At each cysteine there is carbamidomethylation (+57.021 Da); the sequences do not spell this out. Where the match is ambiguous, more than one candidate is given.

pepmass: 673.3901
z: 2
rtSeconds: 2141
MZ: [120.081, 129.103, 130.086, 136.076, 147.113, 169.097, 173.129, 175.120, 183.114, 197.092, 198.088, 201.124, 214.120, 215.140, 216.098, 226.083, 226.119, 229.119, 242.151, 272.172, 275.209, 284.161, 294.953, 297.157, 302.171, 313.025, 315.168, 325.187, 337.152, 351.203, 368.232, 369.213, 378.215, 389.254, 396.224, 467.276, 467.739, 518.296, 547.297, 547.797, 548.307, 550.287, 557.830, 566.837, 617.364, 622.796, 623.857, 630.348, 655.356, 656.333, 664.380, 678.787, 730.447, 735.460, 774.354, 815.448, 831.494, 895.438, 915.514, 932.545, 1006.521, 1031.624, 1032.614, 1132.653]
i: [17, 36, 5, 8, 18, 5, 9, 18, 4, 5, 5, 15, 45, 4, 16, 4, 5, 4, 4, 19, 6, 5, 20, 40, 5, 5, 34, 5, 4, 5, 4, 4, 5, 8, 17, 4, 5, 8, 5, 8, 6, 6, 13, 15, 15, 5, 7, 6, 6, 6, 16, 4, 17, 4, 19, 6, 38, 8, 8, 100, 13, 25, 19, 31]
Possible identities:
1. VNTVTTLVENKK 99%
Modified residues: none; Elemental formula: C58H104N16O20; Matched intensity: 69%; Bond coverage: 11 of 11; Taxon: Homo sapiens; Neutral mass: 1344.766 Da; Order not shown by the fragments: none
Peak annotations: y1-H2O = 129.103; y1-NH3 = 130.086; y1 = 147.113; int. TV-CO = 173.129; int. TV-H2O = 183.114; b2-NH3 = 197.092; int. NT-H2O = 198.088; int. TV = 201.124; b2 = 214.120; int. TL = 215.140; int. NT = 216.098; int. VE = 229.119; y2 = 275.209; int. TVT-H2O = 284.161; b3-H2O = 297.157; int. TVT = 302.171; b3 = 315.168; y3 = 389.254; b4-H2O = 396.224; y4 = 518.296; y10-H2O(2+) = 557.830; y10(2+) = 566.837; y5 = 617.364; y11(2+) = 623.857; p-H2O(2+) = 664.380; y6 = 730.447; y7 = 831.494; y8-NH3 = 915.514; y8 = 932.545; y9 = 1031.624; y10 = 1132.653

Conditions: Sample organism: Homo sapiens. Ion dissociation was performed by HCD.